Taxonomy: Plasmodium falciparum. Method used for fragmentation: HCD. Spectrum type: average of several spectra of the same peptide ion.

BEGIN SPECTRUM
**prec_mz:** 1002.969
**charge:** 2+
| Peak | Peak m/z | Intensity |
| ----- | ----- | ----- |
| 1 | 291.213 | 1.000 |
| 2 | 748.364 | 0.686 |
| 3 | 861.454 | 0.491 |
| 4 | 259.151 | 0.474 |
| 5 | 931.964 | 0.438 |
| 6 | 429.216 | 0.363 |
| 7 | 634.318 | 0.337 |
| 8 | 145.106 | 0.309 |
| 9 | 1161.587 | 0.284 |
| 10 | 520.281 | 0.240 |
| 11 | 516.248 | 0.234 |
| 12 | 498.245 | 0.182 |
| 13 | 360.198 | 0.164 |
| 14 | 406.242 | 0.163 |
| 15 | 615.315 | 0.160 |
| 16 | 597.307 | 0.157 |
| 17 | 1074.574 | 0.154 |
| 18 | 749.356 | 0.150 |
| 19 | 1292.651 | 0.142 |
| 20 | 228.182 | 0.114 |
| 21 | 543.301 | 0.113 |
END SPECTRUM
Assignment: [+144.1021]-NTS[+79.9663]SVMSNVINNNDK[+144.1021]
ID confidence: toss-up
Competing matches: [+144.1021]-NTSS[+79.9663]VMSNVINNNDK[+144.1021] (long shot)
Same sequence; the site is what is uncertain.
Annotated peaks (first sequence): {"y1 +K[+144.1021]": 291.213, "y2 +D": 406.242, "y3 +N": 520.281, "y4 +N": 634.318, "y5 +N": 748.364, "y6 +I": 861.454, "y8 +NV": 1074.574, "y9 +S": 1161.587, "y10 +M": 1292.651, "b1 +[+144.1021]-N": 259.151, "b2 +T": 360.198, "b3-H3PO4": 429.216, "b4-H3PO4": 516.248, "b5-H3PO4": 615.315, "tag ion": 145.106, "y5 isotope": 749.356}